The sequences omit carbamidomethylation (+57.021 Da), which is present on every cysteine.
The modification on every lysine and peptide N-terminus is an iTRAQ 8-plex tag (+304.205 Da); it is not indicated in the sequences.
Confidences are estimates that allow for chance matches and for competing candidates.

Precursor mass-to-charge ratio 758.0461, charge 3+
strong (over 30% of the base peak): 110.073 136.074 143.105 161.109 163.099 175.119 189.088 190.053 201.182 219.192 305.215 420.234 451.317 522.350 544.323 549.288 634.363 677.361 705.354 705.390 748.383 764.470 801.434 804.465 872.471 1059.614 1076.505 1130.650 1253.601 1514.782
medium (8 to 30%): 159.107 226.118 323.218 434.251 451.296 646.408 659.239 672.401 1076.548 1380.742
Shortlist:
  EN[+0.9840]GVVDNYGFAEQQIQR [98%]
Formula: C91[13C]7H150N27[15N]O34
Calculated monoisotopic mass: 2271.1074 Da
Intensity explained: 28%
Bonds covered: 8 of 16
Observed mass: 2271.116 Da
Residues whose order the peaks leave open: G3-Y8, E12-Q13, Q14-Q16
Annotated peaks: [(175.119, "y1"), (544.323, "y4"), (801.434, "y6"), (872.471, "y7"), (1076.548, "y9"), (434.251, "b1"), (549.288, "b2"), (1253.601, "b9"), (136.074, "Imm-Y"), (305.215, "tag ion")]

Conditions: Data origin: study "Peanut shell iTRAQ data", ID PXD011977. Source organism: Arachis hypogaea. iTRAQ-labelled peptides pooled, fractionated by high-pH (pH 9.8) reversed-phase HPLC on a Prominence system, fractions analysed on a TripleTOF 5600. Conditions of this sample: run type: fraction series; material: shell; extract: high-pH reversed-phase peptide fraction; itraq channels: mixed treatment conditions. Proteolysis: trypsin. Analysis was carried out on TripleTOF 5600.